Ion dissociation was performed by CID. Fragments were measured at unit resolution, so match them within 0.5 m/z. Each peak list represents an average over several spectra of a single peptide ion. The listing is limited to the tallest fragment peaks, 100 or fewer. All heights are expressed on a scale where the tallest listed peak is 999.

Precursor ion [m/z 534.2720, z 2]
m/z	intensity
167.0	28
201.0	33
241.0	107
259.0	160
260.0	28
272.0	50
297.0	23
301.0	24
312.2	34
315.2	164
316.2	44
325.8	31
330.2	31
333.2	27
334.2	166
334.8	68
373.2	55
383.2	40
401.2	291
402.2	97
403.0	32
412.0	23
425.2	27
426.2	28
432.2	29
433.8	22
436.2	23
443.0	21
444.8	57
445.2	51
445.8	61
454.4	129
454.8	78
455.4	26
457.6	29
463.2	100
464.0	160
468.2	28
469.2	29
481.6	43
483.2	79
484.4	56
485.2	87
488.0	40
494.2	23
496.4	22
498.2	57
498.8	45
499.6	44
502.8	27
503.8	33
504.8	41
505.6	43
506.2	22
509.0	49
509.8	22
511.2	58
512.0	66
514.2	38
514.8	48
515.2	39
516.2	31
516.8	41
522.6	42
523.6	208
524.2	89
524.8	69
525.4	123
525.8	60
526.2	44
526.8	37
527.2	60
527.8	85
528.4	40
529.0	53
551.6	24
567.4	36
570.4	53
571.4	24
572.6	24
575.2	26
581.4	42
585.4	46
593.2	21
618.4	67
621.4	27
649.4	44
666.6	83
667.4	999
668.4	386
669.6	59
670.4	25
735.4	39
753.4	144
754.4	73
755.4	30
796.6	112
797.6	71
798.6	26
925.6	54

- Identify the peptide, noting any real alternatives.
  AAEEPSPAPAK (secure)

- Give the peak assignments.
  315.2: y3 | 334.2: y7^2+ | 373.2: a4 | 383.2: b4-18 | 401.2: b4 | 402.2: b4 13C | 454.4: y9-18^2+ | 463.2: y9^2+ | 498.2: b5 | 525.4: parent-18^2+ | 570.4: y6 | 571.4: y6 13C | 649.4: y7-18 | 667.4: y7 | 668.4: y7 13C | 735.4: b8-18 | 753.4: b8 | 754.4: b8 13C | 796.6: y8 | 797.6: y8 13C

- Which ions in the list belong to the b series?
  b4, b5 and b8.

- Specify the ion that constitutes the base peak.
  The signal at m/z 667.4 is annotated y7: the last 7 residues (PSPAPAK), charge 1+.

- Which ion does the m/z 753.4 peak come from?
  m/z 753.4, ion b8, the first 8 residues (AAEEPSPA), charge 1+.